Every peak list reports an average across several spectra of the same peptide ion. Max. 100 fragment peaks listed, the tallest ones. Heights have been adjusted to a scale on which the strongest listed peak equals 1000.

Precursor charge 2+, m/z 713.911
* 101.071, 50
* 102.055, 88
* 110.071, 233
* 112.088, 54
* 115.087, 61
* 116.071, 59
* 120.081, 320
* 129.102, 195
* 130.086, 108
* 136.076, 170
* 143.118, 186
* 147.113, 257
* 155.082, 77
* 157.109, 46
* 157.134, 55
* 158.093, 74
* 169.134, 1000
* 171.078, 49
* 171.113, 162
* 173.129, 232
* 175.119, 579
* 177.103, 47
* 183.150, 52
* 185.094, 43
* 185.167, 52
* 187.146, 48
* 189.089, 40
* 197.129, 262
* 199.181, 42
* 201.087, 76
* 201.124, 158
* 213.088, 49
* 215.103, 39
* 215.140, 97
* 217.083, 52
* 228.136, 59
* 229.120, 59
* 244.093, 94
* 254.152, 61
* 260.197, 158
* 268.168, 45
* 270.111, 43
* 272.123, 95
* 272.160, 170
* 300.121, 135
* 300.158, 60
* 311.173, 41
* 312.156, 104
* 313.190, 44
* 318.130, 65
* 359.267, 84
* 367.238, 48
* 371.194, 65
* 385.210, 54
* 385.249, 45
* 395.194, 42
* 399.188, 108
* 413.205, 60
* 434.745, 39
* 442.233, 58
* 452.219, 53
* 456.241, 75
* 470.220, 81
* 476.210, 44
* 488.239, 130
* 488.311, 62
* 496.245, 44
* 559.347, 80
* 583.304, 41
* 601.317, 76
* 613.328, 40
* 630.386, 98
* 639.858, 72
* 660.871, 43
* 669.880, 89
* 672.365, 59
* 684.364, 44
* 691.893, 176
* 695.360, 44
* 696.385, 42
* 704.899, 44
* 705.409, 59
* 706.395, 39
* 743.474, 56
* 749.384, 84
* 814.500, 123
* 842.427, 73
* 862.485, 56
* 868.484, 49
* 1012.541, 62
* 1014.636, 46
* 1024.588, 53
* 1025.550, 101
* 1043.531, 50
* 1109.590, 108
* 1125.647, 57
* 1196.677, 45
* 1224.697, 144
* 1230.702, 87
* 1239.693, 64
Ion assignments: 169.134 [a2], 197.129 [b2], 147.113 [y1], 129.102 [y1-H2O], 272.160 [internal TVA], 260.197 [y2], 300.121 [internal N(deam)TT-H2O], 814.500 [y8], 130.086 [y1-NH3], 312.156 [b3], 630.386 [y6], 272.123 [internal AAE], 102.055 [imm. E], 1230.702 [y12], 359.267 [y3], 559.347 [y5], 371.194 [internal AAEV], 318.130 [internal N(deam)TT], 488.311 [y4], 254.152 [internal TVA-H2O], 300.158 [internal AEV], 413.205 [b4], 705.409 [parent-NH3²⁺], 743.474 [y7], 385.210 [a4], 868.484 [b9], 1014.636 [y10], 385.249 [internal TVAI], 684.364 [b7], 496.245 [b5-H2O], 704.899 [parent-H2O²⁺], 395.194 [b4-H2O], 613.328 [b6]
Call: PVN(deam)TTVAIAAEVLK, 0.99
Modified residues: deamidation on N3 | Matched intensity: 40% | Backbone bonds with an ion: 11 of 13 | Source protein: Malate dehydrogenase (mdh, P61889) | Position in protein: 120-133 | Order not fixed by the main ion series: P1-V2, T5-V6

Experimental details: The sample was sourced from Escherichia coli. Which fragmentation method? HCD.